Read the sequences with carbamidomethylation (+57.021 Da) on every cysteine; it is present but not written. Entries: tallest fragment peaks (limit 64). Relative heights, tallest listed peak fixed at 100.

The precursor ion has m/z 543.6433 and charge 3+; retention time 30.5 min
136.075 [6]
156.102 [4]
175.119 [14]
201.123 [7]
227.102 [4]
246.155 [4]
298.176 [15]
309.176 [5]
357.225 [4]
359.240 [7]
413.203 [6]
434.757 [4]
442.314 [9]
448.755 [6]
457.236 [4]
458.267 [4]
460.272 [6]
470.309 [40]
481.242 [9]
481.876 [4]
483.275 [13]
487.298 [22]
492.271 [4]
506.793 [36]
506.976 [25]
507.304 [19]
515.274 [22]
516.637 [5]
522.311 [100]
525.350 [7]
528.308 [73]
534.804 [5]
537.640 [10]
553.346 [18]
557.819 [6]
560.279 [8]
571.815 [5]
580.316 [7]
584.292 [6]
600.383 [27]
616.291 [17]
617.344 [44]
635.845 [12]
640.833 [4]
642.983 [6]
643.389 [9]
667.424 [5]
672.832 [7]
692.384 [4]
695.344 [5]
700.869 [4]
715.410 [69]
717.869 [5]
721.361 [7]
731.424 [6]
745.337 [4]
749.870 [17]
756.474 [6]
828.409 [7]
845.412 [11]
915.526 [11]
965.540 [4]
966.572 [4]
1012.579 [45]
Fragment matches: y1 175.119, int(VT) 201.123, y2 246.155, int(PK(+72.02)) 298.176, b5 2+ 309.176, b3 357.225, y3 359.240, int(PK(+72.02)D) 413.203, a4 442.314, b7-H2O 2+ 448.755, y7 2+ 458.267, b4 470.309, y4 487.298, y8 2+ 506.793, b8 2+ 515.274, precursor-CH4SO 3+ 522.311, precursor-H2O 3+ 537.640, b5-CH4SO 553.346, b9 2+ 571.815, y9 2+ 580.316, y5 600.383, b5 617.344, b10 2+ 635.845, b11 2+ 692.384, y6 715.410, y7 915.526, b8-CH4SO 965.540, y8 1012.579
Top candidate: RVTIM(+15.99)PK(+72.02)DIQLAR
ID confidence: 75%
Next best: none of these (prob. 25%)
Neutral mass: 1627.908 Da

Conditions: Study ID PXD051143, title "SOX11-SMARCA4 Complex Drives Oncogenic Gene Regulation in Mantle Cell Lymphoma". The sample was prepared from Homo sapiens. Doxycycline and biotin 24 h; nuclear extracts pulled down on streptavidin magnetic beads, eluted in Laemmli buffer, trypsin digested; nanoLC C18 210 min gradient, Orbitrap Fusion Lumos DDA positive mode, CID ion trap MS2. Recorded for this sample: strain: JVM2; material: nuclear protein extract; genotype: BioID2 only (control); treatment: doxycycline 0.1 ug/mL and biotin 50 uM; time: 24 h; extract: streptavidin pull-down of biotinylated proteins. The proteins underwent trypsin digestion. The peptide ions were fragmented by HCD; the mass spectrometer was Orbitrap Fusion Lumos.